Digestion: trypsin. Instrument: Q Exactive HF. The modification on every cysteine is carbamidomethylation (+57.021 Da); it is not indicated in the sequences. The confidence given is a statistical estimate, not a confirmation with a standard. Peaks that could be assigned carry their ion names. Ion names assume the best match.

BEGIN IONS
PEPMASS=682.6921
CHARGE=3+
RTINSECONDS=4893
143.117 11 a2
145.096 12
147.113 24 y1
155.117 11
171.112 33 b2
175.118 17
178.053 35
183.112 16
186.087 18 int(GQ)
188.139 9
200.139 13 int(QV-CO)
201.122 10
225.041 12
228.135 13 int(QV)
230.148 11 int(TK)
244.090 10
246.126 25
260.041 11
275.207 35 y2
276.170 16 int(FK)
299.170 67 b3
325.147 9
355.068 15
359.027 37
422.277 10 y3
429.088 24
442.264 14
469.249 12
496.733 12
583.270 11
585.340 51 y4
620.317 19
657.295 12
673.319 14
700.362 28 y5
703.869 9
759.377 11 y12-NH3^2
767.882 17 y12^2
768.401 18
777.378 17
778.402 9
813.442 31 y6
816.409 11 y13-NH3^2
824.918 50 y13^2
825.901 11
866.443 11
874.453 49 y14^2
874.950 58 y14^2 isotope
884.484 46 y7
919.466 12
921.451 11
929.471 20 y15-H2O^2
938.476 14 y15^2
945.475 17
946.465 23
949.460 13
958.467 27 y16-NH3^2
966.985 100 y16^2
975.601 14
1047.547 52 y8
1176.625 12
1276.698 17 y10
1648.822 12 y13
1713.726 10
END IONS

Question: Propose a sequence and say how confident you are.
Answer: LGQVNEETKYALDYFKK (prob. 99%)

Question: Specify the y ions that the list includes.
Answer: y1, y2, y3, y4, y5, y6, y7, y8, y10, y12, y13, y14, y15 and y16.

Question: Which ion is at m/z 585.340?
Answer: That peak, m/z 585.340, is y4: the last 4 residues (YFKK), charge 1+.

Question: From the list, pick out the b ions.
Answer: b2 and b3.